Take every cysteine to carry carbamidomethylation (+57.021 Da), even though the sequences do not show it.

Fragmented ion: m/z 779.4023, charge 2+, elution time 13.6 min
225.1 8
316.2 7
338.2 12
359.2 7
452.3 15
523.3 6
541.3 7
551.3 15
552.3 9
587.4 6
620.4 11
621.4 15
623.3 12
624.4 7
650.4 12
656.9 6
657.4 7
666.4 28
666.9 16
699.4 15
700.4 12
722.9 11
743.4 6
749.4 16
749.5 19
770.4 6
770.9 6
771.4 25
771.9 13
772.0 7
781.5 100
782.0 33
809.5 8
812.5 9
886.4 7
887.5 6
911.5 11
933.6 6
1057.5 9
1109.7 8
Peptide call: ILSASSIHENFPSR, confident
Modified residues: none
Calculated mass: 1556.7947 Da
Precursor mass error: -3.0 ppm
Intensity explained: 40%
Source protein: Protein NSG2 (NSG2, P53898)
Protein positions: 88-101
Taxon: Saccharomyces cerevisiae
Assigned peaks:
y_3 359.2
b_6-H2O 541.3
y_10²⁺ 587.4
y_5 620.4
y_12-H2O²⁺ 657.4
y_12²⁺ 666.4
y_13²⁺ 722.9
y_6 749.5
prec-H2O²⁺ 770.4
a_8 781.5
b_8 809.5
y_7 886.4

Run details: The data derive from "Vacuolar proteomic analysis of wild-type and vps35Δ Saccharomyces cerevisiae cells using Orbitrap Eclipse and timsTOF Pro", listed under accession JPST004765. The sample was obtained from Saccharomyces cerevisiae. Label-free proteomics of vacuoles isolated from wild-type and vps35Δ (retromer-deficient) Saccharomyces cerevisiae BY4741 cells harvested at stationary phase. The aim is to identify retromer cargoes that accumulate on vacuoles when retromer fails and that promote vacuolar membrane curvature linked to lipid droplet degradation. Recorded for this sample: strain: BY4741; material: isolated vacuoles; genotype: vps35 deletion; time: stationary phase. Protease used: trypsin. Expect fragment mass errors of up to 0.5 m/z.